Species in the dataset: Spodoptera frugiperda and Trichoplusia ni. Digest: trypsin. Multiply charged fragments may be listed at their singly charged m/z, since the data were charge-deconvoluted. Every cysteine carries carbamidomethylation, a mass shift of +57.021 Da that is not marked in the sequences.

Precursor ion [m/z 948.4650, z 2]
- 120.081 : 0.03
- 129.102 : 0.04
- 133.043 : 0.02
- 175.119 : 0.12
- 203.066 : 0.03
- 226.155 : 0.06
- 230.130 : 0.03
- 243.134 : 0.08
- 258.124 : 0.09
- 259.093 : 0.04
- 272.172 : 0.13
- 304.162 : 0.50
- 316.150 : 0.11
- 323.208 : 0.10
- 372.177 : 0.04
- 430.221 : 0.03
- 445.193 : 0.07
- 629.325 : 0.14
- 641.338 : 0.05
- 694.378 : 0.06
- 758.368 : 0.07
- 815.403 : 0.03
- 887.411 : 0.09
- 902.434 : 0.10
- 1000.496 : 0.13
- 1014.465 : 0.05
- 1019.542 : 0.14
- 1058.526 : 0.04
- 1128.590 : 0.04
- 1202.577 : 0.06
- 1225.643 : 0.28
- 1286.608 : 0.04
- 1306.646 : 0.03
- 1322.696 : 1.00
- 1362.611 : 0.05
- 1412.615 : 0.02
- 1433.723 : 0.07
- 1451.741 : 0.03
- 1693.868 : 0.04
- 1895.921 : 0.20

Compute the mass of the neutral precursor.
The m/z less the proton mass (1.00728), all multiplied by 2, is 1894.915 Da.

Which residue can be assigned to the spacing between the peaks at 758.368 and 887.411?
They sit 129.043 apart, and that matches glutamate (E) (residue mass 129.043).

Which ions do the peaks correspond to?
y1 +R 175.12, y2 +E 304.16, y5 +PLD 629.33, y6 +E 758.37, y7 +E 887.41, y8 +L 1000.50, y9 +K 1128.59, y10 +P 1225.64, y11 +P 1322.70, y12 +E 1451.74, y14 +LE 1693.87, b2 +SD 203.07, b3 +L 316.15, b4 +E 445.19, y12-H2O 1433.72, precursor 1895.92, PK internal 226.16, LE internal 243.13, EE internal 259.09, PPK internal 323.21, LEE internal 372.18, PPKLEE internal 694.38

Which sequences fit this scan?
SDLEEPPKLEEPLDER (99%)

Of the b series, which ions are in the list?
b2, b3 and b4.